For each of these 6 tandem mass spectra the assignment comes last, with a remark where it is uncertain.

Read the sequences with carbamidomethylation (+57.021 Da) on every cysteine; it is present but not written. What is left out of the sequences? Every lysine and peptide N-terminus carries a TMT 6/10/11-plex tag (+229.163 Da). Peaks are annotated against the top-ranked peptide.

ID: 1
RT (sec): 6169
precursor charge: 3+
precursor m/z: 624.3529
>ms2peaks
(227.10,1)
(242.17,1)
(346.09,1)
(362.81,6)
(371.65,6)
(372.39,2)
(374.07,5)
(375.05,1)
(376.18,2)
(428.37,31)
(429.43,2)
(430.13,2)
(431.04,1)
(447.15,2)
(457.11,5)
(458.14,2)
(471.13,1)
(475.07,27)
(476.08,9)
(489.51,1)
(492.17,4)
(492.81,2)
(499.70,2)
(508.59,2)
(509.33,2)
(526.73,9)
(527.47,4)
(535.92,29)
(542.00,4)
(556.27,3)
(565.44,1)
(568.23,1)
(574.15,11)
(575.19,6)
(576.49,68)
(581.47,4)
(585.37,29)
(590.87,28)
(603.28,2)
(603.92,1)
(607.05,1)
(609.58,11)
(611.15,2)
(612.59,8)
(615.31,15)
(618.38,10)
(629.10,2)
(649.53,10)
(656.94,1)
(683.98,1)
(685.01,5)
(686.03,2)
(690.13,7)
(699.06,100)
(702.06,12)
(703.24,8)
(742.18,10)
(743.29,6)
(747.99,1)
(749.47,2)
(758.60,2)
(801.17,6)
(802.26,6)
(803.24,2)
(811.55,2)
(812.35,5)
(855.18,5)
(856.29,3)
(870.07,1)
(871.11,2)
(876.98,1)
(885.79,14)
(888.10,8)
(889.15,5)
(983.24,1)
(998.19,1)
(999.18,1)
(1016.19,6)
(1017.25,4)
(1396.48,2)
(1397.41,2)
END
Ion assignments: y1 +K 376.18, y2 +V 475.07, y3 +V 574.15, y5 +FS(ph) 888.10, y6 +Q 1016.19, b4 685.01, b6 +IG 855.18, b6++ 428.37, b7++ +Q 492.17, a3 542.00, b10-H3PO4++ or b9++ 649.53, b10++ or b11-H3PO4++ 699.06, precursor-H2O+++ 618.38, y2 isotope 476.08, b4 isotope 686.03, b6 isotope 856.29, y5 isotope 889.15, y6 isotope 1017.25
Best candidate: NILDIGQFS(ph)VVK
Conf.: strong
Monoisotopic mass: 1870.0371 Da; Explained intensity: 40%; Backbone bonds with an ion: 6 of 11; Observed mass: 1870.037 Da

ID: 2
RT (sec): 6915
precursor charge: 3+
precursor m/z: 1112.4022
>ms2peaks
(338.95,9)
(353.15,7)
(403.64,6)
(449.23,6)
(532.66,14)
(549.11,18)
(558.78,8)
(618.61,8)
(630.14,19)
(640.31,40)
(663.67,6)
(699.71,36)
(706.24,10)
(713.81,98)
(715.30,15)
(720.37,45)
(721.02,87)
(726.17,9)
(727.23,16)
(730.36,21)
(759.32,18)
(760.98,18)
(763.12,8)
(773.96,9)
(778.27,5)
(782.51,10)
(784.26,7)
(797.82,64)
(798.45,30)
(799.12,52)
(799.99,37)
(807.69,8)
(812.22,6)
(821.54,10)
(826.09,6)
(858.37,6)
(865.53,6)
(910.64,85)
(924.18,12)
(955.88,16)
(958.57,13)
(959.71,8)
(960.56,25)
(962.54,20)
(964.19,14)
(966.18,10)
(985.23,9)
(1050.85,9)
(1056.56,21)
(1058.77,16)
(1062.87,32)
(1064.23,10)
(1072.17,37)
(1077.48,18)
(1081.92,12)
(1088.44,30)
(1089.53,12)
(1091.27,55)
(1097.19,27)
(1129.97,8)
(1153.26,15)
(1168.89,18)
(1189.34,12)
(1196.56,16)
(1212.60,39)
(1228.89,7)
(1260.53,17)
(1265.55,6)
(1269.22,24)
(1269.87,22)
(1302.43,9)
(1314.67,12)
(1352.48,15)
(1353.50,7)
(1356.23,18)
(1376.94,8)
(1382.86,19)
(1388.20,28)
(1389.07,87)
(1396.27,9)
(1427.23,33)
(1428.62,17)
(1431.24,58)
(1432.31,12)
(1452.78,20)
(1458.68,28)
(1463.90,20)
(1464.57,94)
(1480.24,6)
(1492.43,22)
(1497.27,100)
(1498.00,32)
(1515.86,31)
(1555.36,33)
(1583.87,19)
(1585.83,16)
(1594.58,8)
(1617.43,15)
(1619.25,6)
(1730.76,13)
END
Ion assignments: nothing assigned
Best candidate: unknown
Observed mass: 3334.185 Da

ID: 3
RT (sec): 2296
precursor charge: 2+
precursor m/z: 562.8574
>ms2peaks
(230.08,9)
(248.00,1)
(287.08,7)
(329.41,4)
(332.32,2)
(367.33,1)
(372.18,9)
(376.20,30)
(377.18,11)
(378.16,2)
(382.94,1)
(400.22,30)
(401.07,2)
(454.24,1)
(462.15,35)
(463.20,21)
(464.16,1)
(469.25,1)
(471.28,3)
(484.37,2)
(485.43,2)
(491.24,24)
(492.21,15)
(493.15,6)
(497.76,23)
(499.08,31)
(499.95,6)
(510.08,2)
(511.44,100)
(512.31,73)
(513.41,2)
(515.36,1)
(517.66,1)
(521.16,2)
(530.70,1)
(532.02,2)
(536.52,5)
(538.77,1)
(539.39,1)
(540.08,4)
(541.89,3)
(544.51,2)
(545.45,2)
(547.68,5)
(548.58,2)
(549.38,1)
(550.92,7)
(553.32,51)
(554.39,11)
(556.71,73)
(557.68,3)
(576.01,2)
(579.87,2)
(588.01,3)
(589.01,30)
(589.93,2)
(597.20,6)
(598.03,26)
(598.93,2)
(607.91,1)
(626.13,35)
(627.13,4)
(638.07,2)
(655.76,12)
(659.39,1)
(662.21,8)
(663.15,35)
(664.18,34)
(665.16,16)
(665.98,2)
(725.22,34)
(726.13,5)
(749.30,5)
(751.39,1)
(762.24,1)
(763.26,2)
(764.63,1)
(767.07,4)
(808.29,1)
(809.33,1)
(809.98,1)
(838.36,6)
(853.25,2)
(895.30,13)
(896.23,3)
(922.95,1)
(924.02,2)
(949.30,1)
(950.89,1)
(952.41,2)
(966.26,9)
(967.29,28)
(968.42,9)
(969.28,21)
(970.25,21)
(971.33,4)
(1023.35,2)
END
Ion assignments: nothing assigned
Best candidate: unknown
Observed mass: 1123.700 Da

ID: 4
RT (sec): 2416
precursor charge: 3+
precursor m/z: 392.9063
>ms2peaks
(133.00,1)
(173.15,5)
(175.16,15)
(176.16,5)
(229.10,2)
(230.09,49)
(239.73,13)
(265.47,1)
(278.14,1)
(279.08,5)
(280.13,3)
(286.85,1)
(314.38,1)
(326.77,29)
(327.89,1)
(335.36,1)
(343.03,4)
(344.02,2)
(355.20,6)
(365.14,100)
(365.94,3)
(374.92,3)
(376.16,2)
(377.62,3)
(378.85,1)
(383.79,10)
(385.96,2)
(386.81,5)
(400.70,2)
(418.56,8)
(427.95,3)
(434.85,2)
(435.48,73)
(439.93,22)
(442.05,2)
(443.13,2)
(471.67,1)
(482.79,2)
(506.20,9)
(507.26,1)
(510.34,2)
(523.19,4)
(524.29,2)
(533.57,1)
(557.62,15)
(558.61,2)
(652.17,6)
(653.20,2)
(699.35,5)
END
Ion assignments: nothing assigned
Best candidate: no confident match
Observed mass: 1175.697 Da

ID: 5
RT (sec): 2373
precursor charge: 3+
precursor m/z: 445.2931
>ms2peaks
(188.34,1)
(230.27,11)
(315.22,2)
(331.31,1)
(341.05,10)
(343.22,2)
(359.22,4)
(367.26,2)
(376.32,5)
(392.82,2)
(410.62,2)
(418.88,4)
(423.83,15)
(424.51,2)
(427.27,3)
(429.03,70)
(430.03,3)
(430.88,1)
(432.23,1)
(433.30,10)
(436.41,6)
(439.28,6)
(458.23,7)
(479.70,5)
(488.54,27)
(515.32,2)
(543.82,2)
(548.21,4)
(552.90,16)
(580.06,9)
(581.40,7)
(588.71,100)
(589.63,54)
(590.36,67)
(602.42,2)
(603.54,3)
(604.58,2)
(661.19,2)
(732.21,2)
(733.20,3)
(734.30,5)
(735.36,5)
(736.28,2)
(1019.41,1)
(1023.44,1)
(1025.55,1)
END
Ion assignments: nothing assigned
Best candidate: unassigned
Observed mass: 1332.857 Da

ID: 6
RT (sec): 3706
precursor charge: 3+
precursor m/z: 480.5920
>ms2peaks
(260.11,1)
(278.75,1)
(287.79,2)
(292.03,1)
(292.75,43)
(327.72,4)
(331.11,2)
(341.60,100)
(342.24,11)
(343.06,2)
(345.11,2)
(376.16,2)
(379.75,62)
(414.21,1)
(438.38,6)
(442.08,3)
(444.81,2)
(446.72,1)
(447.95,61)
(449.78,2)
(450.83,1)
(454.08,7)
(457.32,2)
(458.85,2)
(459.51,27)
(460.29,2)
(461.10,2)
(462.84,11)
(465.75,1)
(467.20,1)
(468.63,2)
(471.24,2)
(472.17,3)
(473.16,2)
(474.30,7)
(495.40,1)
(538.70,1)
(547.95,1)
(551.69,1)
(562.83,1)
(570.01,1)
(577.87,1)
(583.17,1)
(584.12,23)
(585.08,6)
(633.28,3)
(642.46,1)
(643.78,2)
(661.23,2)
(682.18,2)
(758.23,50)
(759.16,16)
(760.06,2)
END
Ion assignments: y5 661.23, y5++ 331.11, y6 +P 758.23, y6++ 379.75, b8++ 633.28, b3-H3PO4++ 292.75, b3++ or b4-H3PO4++ 341.60, b8-H3PO4++ or b3-H3PO4 584.12, precursor-H3PO4+++ 447.95, y6 isotope 759.16
Best candidate: DRT(ph)PPLLYR
Conf.: weak
Observed mass: 1438.754 Da

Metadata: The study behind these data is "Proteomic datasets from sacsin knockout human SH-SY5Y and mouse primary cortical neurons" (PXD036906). Origin (species): Mus musculus. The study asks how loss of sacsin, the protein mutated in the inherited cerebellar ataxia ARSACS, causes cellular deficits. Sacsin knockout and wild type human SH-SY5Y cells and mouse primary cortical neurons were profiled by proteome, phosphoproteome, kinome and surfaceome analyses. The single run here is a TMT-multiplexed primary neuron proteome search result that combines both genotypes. The protease used was trypsin. Fragmentation by CID. Fragment tolerance: 0.5 m/z.